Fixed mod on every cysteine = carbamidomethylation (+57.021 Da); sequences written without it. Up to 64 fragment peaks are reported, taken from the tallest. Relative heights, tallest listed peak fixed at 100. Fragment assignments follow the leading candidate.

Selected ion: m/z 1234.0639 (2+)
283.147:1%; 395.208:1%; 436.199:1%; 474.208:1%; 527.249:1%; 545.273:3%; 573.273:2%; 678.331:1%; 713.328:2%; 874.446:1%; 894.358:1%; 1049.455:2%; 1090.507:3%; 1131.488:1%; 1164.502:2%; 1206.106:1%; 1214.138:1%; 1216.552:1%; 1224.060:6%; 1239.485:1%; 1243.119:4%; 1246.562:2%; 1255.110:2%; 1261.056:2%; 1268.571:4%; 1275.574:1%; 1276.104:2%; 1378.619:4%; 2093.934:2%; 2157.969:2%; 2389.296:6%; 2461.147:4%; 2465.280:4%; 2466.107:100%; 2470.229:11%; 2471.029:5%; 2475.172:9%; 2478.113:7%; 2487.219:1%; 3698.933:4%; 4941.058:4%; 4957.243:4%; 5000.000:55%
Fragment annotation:
1049.455  y9
1164.502  y10
1378.619  y12
474.208  b3
573.273  b4
283.147  a2
Proposed sequence: YFYVSQGMLTIDGVDDVEEMR (highly likely, 90%)
Theoretical neutral mass: 2466.1083 Da
Precursor mass error: +2.0 ppm
Precursor neutral mass: 2466.113 Da
Order not fixed by the main ion series: Y1-Y3, S5-L9, T10-I11, G13-R21

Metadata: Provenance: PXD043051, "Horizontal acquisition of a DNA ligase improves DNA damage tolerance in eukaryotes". Sample species: Adineta vaga. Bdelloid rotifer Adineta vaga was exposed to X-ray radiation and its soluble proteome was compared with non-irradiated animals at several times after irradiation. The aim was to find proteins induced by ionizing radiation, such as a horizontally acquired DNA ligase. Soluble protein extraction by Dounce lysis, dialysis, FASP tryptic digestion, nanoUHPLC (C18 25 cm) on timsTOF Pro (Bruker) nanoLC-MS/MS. Sample conditions: material: whole animal soluble protein extract. The digestion used trypsin. Instrument = timsTOF Pro.